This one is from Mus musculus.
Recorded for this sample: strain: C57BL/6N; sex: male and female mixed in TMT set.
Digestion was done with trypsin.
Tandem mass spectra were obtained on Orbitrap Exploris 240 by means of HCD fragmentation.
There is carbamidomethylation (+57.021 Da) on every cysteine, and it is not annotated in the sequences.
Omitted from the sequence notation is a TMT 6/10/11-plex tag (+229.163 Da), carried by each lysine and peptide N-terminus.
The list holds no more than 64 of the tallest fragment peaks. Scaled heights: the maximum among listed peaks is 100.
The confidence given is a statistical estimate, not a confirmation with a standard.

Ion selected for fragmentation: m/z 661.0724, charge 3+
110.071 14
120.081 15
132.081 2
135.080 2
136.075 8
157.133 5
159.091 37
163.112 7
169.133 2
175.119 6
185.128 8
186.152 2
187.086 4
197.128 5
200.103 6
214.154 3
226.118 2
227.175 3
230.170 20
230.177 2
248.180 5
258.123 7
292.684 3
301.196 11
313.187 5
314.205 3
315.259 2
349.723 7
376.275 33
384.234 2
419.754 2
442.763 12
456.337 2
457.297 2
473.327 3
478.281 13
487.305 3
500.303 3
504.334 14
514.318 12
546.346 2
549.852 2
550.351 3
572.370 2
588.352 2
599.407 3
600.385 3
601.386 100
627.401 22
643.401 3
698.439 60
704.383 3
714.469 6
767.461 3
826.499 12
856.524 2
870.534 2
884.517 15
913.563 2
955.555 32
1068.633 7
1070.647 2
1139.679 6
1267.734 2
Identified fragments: AI-CO internal = 157.133 | immonium W = 159.091 | AI internal = 185.128 | AQ internal = 200.103 | PQ internal = 226.118 | cleaved tag = 230.170 | AW internal = 258.123 | y3-NH3(2+) = 292.684 | y3(2+) = 301.196 | LAQ internal = 313.187 | y1 = 376.275 | y2-NH3 = 487.305 | y2 = 504.334 | b3 = 514.318 | a4 = 599.407 | y3 = 601.386 | b4 = 627.401 | b5 = 698.439 | y4 = 714.469 | a6 = 856.524 | b6 = 884.517 | y6 = 913.563 | b7 = 955.555 | b8 = 1068.633 | b9 = 1139.679 | b10 = 1267.734
Possible identities: {"VNAIAWALAQIPQK": "very strong, 99%"}
Mods: only the fixed ones
Mass error: +1.4 ppm
Backbone bonds with an ion: 11 of 13
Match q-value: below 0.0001
From protein: UDP-glucuronosyltransferase (Ugt2b37, Q8VCN3)
Location: 322-335
Protein's organism: Mus musculus